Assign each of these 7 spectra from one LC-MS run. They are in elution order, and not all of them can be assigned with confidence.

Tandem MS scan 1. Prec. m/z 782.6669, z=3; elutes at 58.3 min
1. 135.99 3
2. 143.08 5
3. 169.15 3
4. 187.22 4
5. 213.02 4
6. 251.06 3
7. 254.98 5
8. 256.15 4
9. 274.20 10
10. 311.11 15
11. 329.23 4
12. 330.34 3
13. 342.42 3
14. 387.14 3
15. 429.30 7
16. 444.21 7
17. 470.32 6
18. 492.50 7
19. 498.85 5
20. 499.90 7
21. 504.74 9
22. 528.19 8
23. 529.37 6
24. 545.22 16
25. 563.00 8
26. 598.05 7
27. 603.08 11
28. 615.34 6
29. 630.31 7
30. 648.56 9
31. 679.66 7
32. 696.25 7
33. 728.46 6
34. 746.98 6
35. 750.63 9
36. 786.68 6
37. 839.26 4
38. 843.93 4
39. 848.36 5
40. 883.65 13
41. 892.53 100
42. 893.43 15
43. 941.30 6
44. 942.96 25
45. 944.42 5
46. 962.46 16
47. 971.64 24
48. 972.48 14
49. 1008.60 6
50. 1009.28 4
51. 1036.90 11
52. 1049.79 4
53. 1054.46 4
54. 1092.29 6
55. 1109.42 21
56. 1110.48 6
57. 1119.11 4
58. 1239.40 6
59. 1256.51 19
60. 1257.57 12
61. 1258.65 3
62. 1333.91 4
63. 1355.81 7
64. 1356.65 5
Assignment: EGSMGTPDTDVFTC(+57.02)TEEGEKR
Estimated confidence: 99%
Precursor error: +0.0 ppm
Ion assignments:
mz,ion
848.36,y7
1008.60,y8
504.74,y8^2+
1109.42,y9
1256.51,y10
843.93,y14^2+
892.53,y15^2+
942.96,y16^2+
971.64,y17^2+
1036.90,y18^2+
187.22,b2
274.20,b3
962.46,y17-18^2+
387.14,b4-18
444.21,b5-18
545.22,b6-18
883.65,y15-18^2+ or y15-17^2+
1110.48,y9 13C
1257.57,y10 13C

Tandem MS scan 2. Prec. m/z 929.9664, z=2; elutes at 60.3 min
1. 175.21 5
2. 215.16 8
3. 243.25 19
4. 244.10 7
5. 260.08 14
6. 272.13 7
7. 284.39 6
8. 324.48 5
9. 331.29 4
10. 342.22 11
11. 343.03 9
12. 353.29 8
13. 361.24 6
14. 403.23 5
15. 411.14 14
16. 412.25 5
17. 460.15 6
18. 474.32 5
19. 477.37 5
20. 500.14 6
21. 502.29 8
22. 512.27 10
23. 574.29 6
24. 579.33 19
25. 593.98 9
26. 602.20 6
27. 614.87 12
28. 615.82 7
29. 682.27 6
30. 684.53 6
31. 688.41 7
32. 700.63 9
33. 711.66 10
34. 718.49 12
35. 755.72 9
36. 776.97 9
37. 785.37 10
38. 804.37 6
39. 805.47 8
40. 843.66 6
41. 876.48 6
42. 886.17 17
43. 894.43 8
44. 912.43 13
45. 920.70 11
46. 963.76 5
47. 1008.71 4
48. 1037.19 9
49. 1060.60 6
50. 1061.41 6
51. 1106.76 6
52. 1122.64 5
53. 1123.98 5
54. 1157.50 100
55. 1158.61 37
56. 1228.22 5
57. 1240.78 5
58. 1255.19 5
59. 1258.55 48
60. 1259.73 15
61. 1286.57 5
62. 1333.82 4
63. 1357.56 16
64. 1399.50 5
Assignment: EIVC(+57.02)VTPPSASGSGPSSVK
Estimated confidence: 99%
Precursor error: +2.2 ppm
Ion assignments:
mz,ion
574.29,y6
718.49,y8
805.47,y9
876.48,y10
1060.60,y12
1157.50,y13
579.33,y13^2+
1258.55,y14
1357.56,y15
243.25,b2
342.22,b3
502.29,b4
500.14,y5-17
215.16,a2
474.32,a4
920.70,precursor-18^2+
1158.61,y13 13C
1259.73,y14 13C

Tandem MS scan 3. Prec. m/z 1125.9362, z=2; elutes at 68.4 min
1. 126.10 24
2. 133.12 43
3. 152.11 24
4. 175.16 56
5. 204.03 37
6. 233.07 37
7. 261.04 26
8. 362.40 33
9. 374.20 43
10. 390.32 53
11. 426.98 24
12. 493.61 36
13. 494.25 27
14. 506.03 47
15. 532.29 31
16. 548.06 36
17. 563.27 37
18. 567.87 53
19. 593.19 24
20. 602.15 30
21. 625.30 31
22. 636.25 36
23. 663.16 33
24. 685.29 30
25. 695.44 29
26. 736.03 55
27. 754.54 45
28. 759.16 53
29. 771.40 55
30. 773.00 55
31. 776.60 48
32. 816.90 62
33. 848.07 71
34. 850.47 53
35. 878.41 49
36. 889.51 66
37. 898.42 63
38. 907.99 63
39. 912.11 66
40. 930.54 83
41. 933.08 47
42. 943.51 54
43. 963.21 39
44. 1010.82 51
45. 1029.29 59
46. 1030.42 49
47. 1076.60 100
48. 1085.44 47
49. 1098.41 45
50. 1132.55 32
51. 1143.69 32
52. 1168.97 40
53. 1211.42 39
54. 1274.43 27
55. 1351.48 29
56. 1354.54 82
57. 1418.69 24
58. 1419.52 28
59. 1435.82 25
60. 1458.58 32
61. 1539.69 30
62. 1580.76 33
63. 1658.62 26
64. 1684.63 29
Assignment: MIEISNEC(+57.02)MNVC(+57.02)EM(+15.99)GM(+15.99)DR
Estimated confidence: 80%
Ion assignments:
mz,ion
175.16,y1
494.25,y4
1029.29,y8
1143.69,y9
1274.43,y10
374.20,b3

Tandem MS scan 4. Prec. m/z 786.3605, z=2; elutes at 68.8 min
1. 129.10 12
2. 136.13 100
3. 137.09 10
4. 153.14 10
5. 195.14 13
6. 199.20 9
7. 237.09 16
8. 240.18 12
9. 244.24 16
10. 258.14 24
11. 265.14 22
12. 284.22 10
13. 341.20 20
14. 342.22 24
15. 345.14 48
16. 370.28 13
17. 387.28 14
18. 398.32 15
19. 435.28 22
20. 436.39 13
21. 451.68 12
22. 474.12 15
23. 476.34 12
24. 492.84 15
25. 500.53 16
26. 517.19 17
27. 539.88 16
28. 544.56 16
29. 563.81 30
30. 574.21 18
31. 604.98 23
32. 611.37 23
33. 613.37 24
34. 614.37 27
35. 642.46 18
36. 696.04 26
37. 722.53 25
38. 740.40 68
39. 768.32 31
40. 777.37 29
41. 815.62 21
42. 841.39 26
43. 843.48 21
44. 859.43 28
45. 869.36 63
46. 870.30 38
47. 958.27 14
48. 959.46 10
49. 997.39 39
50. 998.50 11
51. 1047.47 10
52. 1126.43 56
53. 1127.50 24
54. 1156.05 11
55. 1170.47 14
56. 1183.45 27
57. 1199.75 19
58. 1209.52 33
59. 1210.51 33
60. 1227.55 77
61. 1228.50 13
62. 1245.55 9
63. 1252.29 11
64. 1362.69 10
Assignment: RSPGGWVEQETYY
Estimated confidence: 99%
Precursor error: +0.8 ppm
Ion assignments:
mz,ion
345.14,y2
244.24,b2
341.20,b3
398.32,b4
740.40,b7
869.36,b8
435.28,b8^2+
997.39,b9
1126.43,b10
563.81,b10^2+
1227.55,b11
614.37,b11^2+
1209.52,b11-18
1210.51,b11-17
129.10,a1
370.28,a4
841.39,a8
777.37,precursor-18^2+
136.13,immonium Y
870.30,b8 13C
998.50,b9 13C
1127.50,b10 13C
1228.50,b11 13C

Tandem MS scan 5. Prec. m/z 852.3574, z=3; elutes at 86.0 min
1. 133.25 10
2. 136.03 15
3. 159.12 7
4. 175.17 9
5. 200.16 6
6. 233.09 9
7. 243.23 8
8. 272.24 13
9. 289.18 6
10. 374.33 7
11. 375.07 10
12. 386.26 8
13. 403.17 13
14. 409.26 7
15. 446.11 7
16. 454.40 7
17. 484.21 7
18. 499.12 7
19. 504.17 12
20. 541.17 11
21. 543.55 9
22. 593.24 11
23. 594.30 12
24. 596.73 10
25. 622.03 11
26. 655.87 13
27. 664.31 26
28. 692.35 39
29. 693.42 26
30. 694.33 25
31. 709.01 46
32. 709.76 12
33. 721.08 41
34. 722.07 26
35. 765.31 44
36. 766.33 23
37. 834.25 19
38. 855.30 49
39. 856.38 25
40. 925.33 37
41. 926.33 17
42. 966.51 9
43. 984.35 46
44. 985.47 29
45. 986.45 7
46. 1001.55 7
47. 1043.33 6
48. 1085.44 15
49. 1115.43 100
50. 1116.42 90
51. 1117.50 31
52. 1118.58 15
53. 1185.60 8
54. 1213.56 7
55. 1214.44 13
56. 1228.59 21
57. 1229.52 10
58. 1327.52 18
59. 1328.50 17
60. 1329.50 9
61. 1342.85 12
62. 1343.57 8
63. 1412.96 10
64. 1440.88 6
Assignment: RC(+57.02)EFTAC(+57.02)C(+57.02)QNIMEYGMETVR
Estimated confidence: 99%
Precursor error: -1.1 ppm
Ion assignments:
mz,ion
175.17,y1
504.17,y4
692.35,y6
855.30,y7
984.35,y8
1115.43,y9
1228.59,y10
159.12,b2^2+
446.11,b3
593.24,b4
765.31,b6
925.33,b7
1085.44,b8
1213.56,b9
1327.52,b10
664.31,b10^2+
721.08,b11^2+
966.51,y8-18
289.18,a2
136.03,immonium Y
766.33,b6 13C
856.38,y7 13C
926.33,b7 13C
985.47,y8 13C
1116.42,y9 13C
1229.52,y10 13C
1328.50,b10 13C

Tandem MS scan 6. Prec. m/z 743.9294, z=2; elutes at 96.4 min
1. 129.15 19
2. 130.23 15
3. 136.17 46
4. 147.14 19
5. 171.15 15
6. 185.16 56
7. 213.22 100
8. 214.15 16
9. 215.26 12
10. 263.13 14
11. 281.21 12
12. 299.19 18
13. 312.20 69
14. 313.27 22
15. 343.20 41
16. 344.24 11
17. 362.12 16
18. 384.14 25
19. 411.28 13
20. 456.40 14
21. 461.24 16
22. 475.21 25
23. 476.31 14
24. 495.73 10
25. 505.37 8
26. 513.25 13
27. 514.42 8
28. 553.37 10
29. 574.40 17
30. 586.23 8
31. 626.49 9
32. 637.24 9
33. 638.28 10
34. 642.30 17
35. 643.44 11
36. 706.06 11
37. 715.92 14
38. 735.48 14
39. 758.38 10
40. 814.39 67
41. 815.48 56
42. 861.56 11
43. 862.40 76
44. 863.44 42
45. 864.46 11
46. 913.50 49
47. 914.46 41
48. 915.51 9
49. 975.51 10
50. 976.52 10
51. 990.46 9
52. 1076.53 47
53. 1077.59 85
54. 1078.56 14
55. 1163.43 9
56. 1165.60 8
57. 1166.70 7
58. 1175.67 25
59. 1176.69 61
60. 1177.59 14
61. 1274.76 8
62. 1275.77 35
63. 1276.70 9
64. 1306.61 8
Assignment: VLVVYVGDGELPVK
Estimated confidence: 99%
Precursor error: -0.0 ppm
Ion assignments:
mz,ion
147.14,y1
343.20,y3
456.40,y4
642.30,y6
814.39,y8
913.50,y9
1076.53,y10
1175.67,y11
1274.76,y12
213.22,b2
312.20,b3
411.28,b4
574.40,b5
129.15,y1-18
185.16,a2
136.17,immonium Y

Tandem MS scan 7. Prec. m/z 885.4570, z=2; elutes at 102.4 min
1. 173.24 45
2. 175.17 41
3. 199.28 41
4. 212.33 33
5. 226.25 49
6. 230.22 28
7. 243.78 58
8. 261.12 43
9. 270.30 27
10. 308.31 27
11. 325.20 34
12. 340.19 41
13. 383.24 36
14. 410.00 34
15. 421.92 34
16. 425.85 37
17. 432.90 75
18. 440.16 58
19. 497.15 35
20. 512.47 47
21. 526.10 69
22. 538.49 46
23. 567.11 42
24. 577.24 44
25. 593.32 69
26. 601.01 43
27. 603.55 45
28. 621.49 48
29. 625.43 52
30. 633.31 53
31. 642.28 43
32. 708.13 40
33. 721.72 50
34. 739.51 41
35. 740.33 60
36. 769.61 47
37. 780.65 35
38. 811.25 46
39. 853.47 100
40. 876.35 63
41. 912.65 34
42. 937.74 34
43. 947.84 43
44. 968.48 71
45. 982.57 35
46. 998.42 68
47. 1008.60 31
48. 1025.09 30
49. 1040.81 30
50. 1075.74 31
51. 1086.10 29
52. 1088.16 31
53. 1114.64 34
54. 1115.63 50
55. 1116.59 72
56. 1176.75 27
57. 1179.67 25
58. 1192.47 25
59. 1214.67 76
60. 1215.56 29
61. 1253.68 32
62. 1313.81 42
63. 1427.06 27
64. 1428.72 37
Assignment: QTLNVVFDLYTSGQGK
Estimated confidence: 98%
Precursor error: -0.1 ppm
Ion assignments:
mz,ion
577.24,y6
740.33,y7
853.47,y8
968.48,y9
1115.63,y10
1214.67,y11
1313.81,y12
230.22,b2
325.20,b3-18
1176.75,b10-17
876.35,precursor-18^2+
1215.56,y11 13C

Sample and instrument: Sample organism: Danio rerio. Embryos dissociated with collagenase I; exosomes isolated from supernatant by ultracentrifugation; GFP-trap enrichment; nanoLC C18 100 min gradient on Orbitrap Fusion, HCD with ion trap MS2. The sample: material: extracellular vesicles. Enzyme used for proteolysis: trypsin. Acquired on LTQ Orbitrap with HCD. MS2 resolution: low (0.5 m/z tolerance).